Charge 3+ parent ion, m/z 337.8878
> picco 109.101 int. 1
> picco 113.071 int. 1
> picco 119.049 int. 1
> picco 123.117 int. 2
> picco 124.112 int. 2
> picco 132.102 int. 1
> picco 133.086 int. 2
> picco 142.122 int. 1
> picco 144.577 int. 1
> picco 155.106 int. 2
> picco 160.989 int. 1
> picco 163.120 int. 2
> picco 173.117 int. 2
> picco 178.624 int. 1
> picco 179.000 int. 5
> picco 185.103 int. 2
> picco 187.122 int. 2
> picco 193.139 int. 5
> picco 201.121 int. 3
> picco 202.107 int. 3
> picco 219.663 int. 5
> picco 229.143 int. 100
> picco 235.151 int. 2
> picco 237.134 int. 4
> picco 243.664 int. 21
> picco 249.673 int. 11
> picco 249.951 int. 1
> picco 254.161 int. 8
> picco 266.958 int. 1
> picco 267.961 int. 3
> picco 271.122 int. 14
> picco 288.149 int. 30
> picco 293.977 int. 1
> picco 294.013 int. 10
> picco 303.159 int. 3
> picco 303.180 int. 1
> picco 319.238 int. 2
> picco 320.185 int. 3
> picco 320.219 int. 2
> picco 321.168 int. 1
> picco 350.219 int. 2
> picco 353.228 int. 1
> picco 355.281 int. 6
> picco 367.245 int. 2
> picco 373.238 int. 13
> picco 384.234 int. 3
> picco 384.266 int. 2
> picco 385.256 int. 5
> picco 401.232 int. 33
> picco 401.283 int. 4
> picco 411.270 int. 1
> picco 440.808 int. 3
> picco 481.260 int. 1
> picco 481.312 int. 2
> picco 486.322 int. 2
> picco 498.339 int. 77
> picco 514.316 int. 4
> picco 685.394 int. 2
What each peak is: 498.339 [y4] | 401.232 [b3] | 288.149 [b2] | 271.122 [b2-NH3] | 373.238 [a3] | 249.673 [y4^2] | 254.161 [internal-PR] | 401.283 [y3] | 514.316 [b4] | 440.808 [y7^2] | 201.121 [b3^2] | 481.312 [y4-NH3] | 486.322 [a4] | 367.245 [internal-LPR] | 132.102 [y1] | 144.577 [b2^2]
Peptide: MRLLPRLL (98%)
Mods: none; Mass error: -0.7 ppm; Share of listed intensity explained: 49%; Bond coverage: 6 of 7; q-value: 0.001; Protein's organism: Homo sapiens; Measured neutral mass: 1010.642 Da; Residues whose order the peaks leave open: R6-L7

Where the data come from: Source species: Homo sapiens. Sample conditions: strain: LP-1; material: cell line MHC class I immunopeptides; extract: sequential acetonitrile elution (mix). Take into account that no protease digestion was applied to these peptides. Measured on Q Exactive (HCD).